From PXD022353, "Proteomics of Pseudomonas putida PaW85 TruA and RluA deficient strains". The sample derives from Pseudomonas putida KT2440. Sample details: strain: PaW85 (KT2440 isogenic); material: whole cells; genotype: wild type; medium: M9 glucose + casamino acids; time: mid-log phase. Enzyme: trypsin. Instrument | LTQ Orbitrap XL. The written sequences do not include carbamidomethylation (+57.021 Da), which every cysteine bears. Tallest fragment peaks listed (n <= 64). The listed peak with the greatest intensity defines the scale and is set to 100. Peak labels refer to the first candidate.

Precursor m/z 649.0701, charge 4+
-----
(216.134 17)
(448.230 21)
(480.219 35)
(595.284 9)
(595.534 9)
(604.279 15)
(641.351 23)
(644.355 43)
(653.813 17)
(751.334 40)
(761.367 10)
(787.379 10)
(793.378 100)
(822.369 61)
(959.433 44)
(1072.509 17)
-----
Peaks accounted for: y3 +WSR 448.230; y6 +TSD 751.334; y7 +A 822.369; y8 +H 959.433; y8 2+ 480.219; y9 +L 1072.509; y13 2+ 787.379; y20 3+ 793.378; y20 4+ 595.284; b2 +SK 216.134; b13 2+ 761.367; y20 4+ M+1 595.534
First choice: SKPGRDEHLDTWVLHATSDWSR (90%)
PTMs: none; Elemental formula: C113H169N35O36; Error: +1.7 ppm; Cleavages seen: 7 of 21; Source protein: Renalase (PP_0742, Q88PV6); Observed mass: 2592.251 Da; Order not shown by the fragments: S1-K2, P3-L9, D10-V13, T17-D19, W20-R22